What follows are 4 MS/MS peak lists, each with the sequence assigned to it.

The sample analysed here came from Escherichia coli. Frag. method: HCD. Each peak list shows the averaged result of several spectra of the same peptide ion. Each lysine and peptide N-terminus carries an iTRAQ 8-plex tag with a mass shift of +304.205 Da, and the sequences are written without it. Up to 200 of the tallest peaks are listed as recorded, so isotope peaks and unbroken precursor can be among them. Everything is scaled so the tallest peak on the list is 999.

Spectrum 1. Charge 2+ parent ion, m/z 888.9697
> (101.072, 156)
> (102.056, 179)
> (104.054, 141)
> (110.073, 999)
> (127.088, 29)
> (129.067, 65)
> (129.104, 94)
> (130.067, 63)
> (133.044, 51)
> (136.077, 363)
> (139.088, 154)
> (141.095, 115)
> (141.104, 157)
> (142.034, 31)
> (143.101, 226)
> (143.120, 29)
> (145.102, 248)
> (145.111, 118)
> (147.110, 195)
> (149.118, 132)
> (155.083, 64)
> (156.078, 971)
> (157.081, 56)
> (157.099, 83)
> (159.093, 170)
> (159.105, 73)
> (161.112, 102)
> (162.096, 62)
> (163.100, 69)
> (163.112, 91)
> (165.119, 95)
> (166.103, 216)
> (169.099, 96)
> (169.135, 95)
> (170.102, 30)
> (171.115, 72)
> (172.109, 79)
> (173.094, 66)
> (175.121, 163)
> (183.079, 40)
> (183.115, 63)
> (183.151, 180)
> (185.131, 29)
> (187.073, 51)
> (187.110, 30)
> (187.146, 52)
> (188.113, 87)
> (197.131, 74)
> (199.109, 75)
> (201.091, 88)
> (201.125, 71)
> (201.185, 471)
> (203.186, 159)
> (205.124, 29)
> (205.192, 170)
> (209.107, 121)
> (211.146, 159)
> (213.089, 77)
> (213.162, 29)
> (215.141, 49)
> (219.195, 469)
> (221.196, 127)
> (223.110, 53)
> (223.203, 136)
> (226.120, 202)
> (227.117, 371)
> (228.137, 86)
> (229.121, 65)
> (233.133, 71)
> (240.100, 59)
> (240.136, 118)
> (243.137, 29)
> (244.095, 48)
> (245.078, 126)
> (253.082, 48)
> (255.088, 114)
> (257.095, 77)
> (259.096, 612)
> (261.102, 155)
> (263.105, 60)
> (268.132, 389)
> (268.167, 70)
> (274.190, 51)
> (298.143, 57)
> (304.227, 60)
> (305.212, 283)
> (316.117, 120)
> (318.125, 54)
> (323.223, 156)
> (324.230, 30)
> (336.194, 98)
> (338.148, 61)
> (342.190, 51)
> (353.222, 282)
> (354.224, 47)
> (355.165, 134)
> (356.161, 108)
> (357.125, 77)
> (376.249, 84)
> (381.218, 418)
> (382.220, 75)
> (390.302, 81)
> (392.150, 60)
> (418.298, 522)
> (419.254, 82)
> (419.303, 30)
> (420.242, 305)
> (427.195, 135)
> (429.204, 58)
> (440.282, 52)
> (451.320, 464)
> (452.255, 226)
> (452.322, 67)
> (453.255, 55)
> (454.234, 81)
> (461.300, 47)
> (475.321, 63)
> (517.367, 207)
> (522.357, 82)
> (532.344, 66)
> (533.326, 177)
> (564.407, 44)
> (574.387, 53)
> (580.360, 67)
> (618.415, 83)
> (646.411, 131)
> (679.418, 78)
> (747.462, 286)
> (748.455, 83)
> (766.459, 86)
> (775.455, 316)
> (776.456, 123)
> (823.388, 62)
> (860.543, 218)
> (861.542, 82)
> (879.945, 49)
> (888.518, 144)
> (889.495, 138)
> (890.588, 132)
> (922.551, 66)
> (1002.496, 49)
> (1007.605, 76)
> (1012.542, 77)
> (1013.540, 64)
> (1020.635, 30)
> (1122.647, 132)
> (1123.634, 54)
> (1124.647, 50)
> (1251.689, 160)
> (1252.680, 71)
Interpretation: IVTEIFDEVAEAH, secure, 99%
Backbone bonds with an ion: 12 of 12 | Order not fixed by the main ion series: none
Explained peaks: y1 = 156.078, y2 = 227.117, y3 = 356.161, y4 = 427.195, b1 = 418.298, b2 = 517.367, b3 = 618.415, b4 = 747.462, b5 = 860.543, b6 = 1007.605, b7 = 1122.647, b8 = 1251.689, y2-H2O = 209.107, y3-H2O = 338.148, a1 = 390.302, int(FDE) = 392.150, int(EVAE) = 429.204, immonium E = 102.056, immonium H = 110.073, intact tag = 305.212, y1 M+1 = 157.081, b1 M+1 = 419.303, b4 M+1 = 748.455, b5 M+1 = 861.542, b7 M+1 = 1123.634, b7 M+2 = 1124.647, b8 M+1 = 1252.680

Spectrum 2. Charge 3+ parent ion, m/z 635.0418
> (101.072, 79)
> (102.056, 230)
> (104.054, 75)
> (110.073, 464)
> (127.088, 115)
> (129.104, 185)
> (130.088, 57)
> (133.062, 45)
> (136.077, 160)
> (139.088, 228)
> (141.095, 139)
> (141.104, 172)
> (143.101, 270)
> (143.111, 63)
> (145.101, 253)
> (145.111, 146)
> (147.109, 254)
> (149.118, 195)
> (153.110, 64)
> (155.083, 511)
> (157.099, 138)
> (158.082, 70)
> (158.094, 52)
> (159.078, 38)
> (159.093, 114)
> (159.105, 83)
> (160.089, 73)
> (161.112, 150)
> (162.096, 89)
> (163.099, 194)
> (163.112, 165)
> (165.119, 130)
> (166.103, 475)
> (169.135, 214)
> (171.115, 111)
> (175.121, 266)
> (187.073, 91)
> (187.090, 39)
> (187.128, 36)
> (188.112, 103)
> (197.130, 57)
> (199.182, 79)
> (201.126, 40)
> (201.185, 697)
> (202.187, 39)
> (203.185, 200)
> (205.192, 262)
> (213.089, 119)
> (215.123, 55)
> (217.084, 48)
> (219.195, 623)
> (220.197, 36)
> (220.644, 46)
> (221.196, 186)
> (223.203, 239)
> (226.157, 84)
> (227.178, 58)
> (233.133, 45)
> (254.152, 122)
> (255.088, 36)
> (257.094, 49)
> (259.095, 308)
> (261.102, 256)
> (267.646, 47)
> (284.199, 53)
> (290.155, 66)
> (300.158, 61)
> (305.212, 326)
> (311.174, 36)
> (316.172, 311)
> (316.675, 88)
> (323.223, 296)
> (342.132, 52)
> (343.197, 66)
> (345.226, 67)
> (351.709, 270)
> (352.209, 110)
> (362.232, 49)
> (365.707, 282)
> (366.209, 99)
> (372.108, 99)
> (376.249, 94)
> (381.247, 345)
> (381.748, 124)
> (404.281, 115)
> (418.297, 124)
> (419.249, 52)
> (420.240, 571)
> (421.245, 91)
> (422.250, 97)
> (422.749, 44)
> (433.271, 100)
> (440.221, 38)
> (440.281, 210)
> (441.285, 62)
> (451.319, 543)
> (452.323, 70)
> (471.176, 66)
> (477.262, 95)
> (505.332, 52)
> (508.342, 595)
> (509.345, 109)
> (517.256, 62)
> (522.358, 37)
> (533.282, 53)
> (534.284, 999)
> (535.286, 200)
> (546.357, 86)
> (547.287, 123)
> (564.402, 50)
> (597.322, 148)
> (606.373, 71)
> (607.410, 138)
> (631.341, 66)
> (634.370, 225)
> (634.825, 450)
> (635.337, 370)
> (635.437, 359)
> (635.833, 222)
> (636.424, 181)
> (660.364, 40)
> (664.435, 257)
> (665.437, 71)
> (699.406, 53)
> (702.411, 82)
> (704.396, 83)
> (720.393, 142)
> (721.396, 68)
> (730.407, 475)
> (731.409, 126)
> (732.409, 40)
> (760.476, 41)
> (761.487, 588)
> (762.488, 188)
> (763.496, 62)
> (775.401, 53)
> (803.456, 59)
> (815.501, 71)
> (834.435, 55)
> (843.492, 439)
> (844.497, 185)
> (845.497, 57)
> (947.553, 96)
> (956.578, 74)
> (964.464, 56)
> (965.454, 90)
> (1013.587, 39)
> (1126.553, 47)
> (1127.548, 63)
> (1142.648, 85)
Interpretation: N[+0.9840]NPVLIGEPGVGK, probable, 95%
Backbone bonds with an ion: 12 of 12 | Order not fixed by the main ion series: none
Explained peaks: y1 = 451.319, y2 = 508.342, y3 = 607.410, y4 = 664.435, y5 = 761.487, y5++ = 381.247, y7 = 947.553, b1 = 420.240, b2 = 534.284, b3 = 631.341, b4 = 730.407, b5 = 843.492, b6 = 956.578, b7 = 1013.587, b8 = 1142.648, b2-NH3 = 517.256, a4 = 702.411, a5 = 815.501, int(PGV) = 254.152, int(LIG) = 284.199, int(IGE) = 300.158, int(NPV) = 311.174, immonium E = 102.056, intact tag = 305.212, y5++ M+1 = 381.748, b1 M+1 = 421.245, y1 M+1 = 452.323, y2 M+1 = 509.345, b2 M+1 = 535.286, y4 M+1 = 665.437, b4 M+1 = 731.409, b4 M+2 = 732.409, y5 M+1 = 762.488, y5 M+2 = 763.496, b5 M+1 = 844.497, b5 M+2 = 845.497

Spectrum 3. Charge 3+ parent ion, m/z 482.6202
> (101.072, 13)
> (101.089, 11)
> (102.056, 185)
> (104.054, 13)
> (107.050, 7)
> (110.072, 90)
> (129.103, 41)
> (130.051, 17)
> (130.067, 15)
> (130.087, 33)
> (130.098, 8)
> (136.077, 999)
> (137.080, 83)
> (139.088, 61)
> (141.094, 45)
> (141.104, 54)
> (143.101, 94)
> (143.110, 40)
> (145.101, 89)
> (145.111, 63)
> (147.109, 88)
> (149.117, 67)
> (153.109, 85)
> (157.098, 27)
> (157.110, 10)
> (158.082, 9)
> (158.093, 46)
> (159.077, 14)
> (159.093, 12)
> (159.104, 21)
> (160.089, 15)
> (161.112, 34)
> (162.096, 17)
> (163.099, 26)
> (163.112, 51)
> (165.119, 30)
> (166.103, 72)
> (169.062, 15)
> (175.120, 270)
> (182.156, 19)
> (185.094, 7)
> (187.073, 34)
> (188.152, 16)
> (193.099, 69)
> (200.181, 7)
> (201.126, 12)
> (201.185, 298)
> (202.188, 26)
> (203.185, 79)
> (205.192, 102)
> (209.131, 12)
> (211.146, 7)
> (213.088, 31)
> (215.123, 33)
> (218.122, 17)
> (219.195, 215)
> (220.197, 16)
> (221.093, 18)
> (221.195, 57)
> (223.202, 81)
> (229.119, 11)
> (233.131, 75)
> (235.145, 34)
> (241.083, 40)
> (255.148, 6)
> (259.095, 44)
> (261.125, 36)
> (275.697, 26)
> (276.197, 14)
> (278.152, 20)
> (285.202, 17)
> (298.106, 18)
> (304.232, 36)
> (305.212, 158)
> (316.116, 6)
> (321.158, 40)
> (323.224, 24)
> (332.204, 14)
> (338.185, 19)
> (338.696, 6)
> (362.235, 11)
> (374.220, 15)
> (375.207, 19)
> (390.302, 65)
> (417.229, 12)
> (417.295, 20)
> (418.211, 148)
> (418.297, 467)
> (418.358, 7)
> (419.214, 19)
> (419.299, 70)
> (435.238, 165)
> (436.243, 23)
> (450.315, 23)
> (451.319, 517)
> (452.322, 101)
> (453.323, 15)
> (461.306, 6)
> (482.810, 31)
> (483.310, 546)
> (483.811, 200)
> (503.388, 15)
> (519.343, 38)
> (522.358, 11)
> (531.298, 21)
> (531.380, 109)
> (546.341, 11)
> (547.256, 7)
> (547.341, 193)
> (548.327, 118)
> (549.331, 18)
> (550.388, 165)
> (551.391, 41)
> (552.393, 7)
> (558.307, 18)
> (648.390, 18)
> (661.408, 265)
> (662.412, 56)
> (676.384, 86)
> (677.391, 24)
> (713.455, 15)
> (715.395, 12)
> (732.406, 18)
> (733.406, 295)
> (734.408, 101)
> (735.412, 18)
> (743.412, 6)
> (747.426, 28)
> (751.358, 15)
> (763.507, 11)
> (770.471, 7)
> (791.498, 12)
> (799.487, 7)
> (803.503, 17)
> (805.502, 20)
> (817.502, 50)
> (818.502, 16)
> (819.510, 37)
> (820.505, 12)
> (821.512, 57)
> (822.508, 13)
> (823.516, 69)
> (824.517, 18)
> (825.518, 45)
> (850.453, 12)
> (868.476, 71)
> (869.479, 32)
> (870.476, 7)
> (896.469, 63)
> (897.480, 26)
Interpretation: LEEGYVK, secure, 99%
Backbone bonds with an ion: 6 of 6 | Order not fixed by the main ion series: none
Explained peaks: y1 = 451.319, y2 = 550.388, y2++ = 275.697, y3 = 713.455, y4 = 770.471, b1 = 418.297, b2 = 547.341, b3 = 676.384, b4 = 733.406, b5 = 896.469, b4-H2O = 715.395, a1 = 390.302, a2 = 519.343, a3 = 648.390, a5 = 868.476, int(EEG-H2O) = 298.106, int(EEG) = 316.116, immonium E = 102.056, immonium Y = 136.077, intact tag = 305.212, immonium Y M+1 = 137.080, y2++ M+1 = 276.197, b1 M+1 = 419.299, y1 M+1 = 452.322, y1 M+2 = 453.323, y2 M+1 = 551.391, y2 M+2 = 552.393, b3 M+1 = 677.391, b4 M+1 = 734.408, b4 M+2 = 735.412, a5 M+1 = 869.479, a5 M+2 = 870.476, b5 M+1 = 897.480

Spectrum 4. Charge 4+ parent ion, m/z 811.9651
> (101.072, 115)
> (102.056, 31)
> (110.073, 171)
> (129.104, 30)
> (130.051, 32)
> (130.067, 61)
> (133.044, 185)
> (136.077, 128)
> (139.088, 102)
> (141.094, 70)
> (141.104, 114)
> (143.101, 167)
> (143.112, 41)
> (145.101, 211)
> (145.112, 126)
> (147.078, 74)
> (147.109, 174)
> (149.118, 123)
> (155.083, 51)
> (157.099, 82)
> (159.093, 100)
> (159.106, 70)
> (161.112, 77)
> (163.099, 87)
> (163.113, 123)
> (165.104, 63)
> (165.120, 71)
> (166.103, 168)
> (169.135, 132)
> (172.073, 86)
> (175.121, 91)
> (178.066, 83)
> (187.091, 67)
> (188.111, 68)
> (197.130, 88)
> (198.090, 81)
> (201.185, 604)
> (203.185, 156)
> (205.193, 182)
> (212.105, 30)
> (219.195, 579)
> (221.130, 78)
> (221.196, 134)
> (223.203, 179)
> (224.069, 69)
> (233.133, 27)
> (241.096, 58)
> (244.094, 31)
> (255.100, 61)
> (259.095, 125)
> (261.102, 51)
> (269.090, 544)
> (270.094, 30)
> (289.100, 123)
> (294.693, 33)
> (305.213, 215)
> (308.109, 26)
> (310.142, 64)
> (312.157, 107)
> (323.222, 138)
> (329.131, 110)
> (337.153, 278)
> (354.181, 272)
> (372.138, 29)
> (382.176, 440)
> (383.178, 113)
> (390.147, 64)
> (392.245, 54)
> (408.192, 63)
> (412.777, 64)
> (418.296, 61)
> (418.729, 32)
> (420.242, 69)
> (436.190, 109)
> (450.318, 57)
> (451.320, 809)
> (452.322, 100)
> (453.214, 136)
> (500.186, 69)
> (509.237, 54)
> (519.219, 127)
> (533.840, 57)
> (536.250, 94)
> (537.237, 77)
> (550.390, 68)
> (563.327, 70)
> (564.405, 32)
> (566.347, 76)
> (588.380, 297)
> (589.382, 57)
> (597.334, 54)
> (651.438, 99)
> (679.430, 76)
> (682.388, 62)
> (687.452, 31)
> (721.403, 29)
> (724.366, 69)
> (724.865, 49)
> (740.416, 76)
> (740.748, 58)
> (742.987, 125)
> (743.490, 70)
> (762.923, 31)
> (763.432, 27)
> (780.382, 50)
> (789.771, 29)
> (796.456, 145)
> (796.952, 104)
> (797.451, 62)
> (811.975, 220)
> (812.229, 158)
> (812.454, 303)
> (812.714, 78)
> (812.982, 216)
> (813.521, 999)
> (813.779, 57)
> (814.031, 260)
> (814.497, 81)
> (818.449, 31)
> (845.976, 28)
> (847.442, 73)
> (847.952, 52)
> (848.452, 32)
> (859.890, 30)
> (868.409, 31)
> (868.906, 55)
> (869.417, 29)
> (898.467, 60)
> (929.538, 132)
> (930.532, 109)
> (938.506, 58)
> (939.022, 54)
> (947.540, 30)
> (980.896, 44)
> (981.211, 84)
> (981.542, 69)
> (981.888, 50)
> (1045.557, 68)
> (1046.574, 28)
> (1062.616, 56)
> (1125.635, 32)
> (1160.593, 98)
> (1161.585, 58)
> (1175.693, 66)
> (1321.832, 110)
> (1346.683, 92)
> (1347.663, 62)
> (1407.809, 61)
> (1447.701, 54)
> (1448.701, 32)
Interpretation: SKIEAEEEKFDFSILDK, probable, 90%
Backbone bonds with an ion: 9 of 16 | Order not fixed by the main ion series: I3-E4, A5-E8, K9-D11, F12-S13
Explained peaks: y1 = 451.320, y2 = 566.347, y3 = 679.430, b1 = 392.245, b2++ = 412.777, b4++ = 533.840, b8++ = 762.923, b11+++ = 740.416, b13+++ = 818.449, prec++++ = 811.975, immonium E = 102.056, intact tag = 305.213, y1 M+1 = 452.322, b11+++ M+1 = 740.748, b8++ M+1 = 763.432, prec++++ M+1 = 812.229